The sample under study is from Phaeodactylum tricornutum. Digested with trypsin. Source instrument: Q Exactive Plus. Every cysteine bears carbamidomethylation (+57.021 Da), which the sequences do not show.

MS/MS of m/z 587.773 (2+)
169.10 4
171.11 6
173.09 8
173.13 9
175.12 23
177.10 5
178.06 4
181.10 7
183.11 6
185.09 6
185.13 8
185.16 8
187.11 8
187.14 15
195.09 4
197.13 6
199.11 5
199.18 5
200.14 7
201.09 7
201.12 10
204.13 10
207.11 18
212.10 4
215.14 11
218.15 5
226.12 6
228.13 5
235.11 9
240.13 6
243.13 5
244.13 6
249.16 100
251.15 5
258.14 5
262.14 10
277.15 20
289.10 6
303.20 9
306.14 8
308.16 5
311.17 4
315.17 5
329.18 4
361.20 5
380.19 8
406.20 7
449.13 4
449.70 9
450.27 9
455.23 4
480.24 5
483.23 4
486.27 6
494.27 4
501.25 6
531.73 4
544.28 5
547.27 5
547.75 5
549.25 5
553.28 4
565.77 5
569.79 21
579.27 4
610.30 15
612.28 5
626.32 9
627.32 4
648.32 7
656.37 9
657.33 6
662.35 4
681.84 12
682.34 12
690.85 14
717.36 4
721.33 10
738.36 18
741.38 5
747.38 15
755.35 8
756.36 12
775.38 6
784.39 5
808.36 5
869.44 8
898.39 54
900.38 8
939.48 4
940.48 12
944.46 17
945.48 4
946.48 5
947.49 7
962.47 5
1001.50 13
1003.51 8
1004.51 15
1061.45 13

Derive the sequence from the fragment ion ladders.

The precursor ion at m/z 587.773 carries charge 2+, so its neutral mass is 1173.531 Da.

y series, read from the C-terminus, starting from water plus a proton (19.018):
y ion 303.20: +284.18 = perhaps K + R (order unknown)
y ion 450.27: +147.07 = F
y ion 610.30: +160.03 = C(+57.02)
y ion 738.36: +128.06 = Q
y ion 898.39: +160.03 = C(+57.02)
y ion 1061.45: +163.06 = Y
Step from the last y ion to MH+: 113.09 = L/I

Result: LYCQCF[284.18 Da], incomplete where a mass is shown. L stands for leucine or isoleucine, which have the same mass.

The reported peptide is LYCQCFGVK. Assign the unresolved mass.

- GVK: calculated 284.185, observed 284.18
Peptide mass: 1173.531 Da (calculated).

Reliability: 0.99
Assignments:
249.16,a2
277.15,b2
303.20,y3
449.13,int CQC
449.70,y7(2+)
450.27,y4
610.30,y5
721.33,y6-17
738.36,y6
898.39,y7
1061.45,y8